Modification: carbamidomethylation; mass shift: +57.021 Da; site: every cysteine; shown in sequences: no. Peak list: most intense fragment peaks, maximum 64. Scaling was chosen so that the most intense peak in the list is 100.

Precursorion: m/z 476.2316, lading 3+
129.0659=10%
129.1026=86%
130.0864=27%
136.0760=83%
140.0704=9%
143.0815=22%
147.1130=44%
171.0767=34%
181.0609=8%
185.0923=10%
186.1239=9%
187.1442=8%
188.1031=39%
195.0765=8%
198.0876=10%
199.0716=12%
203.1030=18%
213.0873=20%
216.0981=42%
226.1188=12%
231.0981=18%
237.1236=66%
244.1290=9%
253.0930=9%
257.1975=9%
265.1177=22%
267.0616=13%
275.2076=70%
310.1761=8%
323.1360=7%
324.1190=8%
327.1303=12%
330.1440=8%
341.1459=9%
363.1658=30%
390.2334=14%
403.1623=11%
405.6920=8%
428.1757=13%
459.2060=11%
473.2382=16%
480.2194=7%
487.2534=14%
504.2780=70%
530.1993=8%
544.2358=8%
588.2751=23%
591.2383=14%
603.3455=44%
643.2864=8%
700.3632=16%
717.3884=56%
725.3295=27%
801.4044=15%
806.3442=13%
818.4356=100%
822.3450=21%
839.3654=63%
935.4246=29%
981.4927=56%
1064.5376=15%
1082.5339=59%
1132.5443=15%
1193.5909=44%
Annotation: 147.1130 is y1, 275.2076 is y2, 390.2334 is y3, 504.2780 is y4, 603.3455 is y5, 717.3884 is y6, 818.4356 is y7, 981.4927 is y8, 216.0981 is b2, 129.1026 is y1-18, 130.0864 is y1-17, 257.1975 is y2-18, 487.2534 is y4-17, 244.1290 is y4-17^2, 700.3632 is y6-17, 801.4044 is y7-17, 1064.5376 is y9-18, 1193.5909 is y10-18, 198.0876 is b2-18, 199.0716 is b2-17, 327.1303 is b3-18, 428.1757 is b4-18, 591.2383 is b5-18, 188.1031 is a2, 203.1030 is internal TE-28, 213.0873 is internal TE-18, 231.0981 is internal TE, 237.1236 is internal TY-28, 265.1177 is internal TY, 136.0760 is Imm-Y
Best candidate: NTETYTNVNDKK
Probability: 0.99
Other possibilities: none in contention
Modified residues: none
Elemental formula: C59H95N17O24
Protein: Putative amino acid transporter AAT1 (AAT1, C6KTD0)
Protein positions: 93-104
Observed mass: 1425.673 Da
Residues whose order the peaks leave open: N1-T2, E3-T4

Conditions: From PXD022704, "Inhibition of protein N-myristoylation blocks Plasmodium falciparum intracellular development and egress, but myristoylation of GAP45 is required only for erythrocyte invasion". The sample analysed here came from Plasmodium falciparum 3D7. Saponin-lysed parasites; YnMyr-labelled proteins clicked to AzTB biotin, neutravidin-enriched, reduced, alkylated, on-bead trypsin digested, StageTip desalted; nanoLC C18 50 cm, Q Exactive DDA HCD, label-free quantification. Recorded for this sample: strain: 3D7; material: schizont-stage parasites (saponin-lysed infected erythrocytes); treatment: vehicle (DMSO); time: 11 hours labelling, 34 to 45 hours post-invasion; medium: RPMI 1640 with Albumax II; extract: YnMyr-labelled proteins, neutravidin enriched. The protease used was trypsin. The mass spectrometer was Q Exactive.